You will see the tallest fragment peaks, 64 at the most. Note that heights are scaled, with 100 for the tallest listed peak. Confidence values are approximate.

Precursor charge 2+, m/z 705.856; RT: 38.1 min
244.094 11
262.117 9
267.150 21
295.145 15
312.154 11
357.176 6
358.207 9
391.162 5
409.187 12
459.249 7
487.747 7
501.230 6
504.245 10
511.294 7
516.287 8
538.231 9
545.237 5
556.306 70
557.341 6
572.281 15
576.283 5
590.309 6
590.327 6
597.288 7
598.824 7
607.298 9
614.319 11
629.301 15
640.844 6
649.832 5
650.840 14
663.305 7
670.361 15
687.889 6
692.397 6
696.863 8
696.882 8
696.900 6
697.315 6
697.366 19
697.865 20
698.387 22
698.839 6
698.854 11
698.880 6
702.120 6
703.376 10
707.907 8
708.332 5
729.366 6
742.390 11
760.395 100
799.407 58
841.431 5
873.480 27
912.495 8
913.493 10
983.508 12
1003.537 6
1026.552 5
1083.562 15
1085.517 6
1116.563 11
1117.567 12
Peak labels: {"358.21": "y3", "556.31": "y5", "703.38": "y6", "760.40": "y7", "873.48": "y8", "1116.56": "y10", "295.15": "b2", "409.19": "b3", "538.23": "b4", "708.33": "b6", "742.39": "y7-H2O", "267.15": "a2", "357.18": "internal-NEL", "391.16": "internal-FNE", "504.25": "internal-FNEL", "1117.57": "y10 iso1"}
Best match: FFNELGFPTNPK (confident, 99%)
Monoisotopic mass: 1409.6980 Da; Cleavages seen: 7 of 11; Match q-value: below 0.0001; Measured neutral mass: 1409.697 Da

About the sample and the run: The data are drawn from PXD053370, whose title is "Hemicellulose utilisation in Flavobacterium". Source species: Flavobacterium sp. F52. Whole-cell proteomics of Flavobacterium strains grown on xyloglucan versus glucose as sole carbon source to identify the machinery for xyloglucan utilisation. Triplicate cultures were compared by label-free quantification, revealing an induced polysaccharide utilisation locus (XyGUL). Conditions of this sample: strain: DSM2064 (UW101); material: whole cells; medium: minimal A medium with xyloglucan. Proteolysis: trypsin. The experiment used Orbitrap Fusion as its mass spectrometer.